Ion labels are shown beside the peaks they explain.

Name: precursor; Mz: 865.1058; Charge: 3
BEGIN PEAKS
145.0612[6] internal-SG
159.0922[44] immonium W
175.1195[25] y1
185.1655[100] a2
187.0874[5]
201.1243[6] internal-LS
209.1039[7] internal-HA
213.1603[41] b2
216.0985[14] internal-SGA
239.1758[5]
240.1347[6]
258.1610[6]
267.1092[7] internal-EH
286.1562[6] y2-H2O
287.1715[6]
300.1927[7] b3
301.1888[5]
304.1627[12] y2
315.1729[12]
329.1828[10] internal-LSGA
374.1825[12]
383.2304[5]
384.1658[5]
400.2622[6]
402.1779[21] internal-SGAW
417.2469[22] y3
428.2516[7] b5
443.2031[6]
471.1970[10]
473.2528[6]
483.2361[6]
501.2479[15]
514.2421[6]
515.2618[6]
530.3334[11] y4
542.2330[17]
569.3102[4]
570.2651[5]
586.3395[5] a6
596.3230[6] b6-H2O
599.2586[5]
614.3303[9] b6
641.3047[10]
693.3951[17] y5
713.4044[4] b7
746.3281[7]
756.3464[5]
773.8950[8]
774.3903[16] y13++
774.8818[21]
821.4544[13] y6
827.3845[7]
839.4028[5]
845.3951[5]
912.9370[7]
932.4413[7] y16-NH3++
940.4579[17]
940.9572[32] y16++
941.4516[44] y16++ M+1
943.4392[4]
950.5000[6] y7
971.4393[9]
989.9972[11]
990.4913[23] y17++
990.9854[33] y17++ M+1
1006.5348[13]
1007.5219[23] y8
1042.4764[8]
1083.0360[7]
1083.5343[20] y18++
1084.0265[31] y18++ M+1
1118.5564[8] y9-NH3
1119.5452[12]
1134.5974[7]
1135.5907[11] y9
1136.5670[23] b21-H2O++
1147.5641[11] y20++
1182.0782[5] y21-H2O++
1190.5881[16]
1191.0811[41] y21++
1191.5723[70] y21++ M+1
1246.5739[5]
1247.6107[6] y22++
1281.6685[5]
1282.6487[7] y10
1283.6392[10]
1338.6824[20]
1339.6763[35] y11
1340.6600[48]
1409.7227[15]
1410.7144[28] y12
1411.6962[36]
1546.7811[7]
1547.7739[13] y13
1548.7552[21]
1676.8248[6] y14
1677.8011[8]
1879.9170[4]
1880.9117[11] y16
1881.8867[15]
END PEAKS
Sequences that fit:
1. VLSGAWVGFEHAGFQGQ(+0.98)QYILER	good
Modified residues: deamidation on Q17
Molecular formula: C120H173N31O34
Calculated monoisotopic mass: 2592.2761 Da
Mass error: +7.5 ppm
Bond coverage: 20 of 22
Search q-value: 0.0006
Protein: Beta-crystallin A4 (CRYBA4, P53673)
Taxon: Homo sapiens
Precursor neutral mass: 2592.296 Da
Residues the ladder does not order: G4-A5, G8-F9

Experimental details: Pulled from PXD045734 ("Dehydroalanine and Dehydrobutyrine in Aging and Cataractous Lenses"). The origin of the sample is Homo sapiens. Experimental condition: material: lens fiber cells; extract: urea-insoluble fraction; lens region: inner nucleus. Protein cleavage by trypsin. Which instrument and fragmentation? Q Exactive and HCD.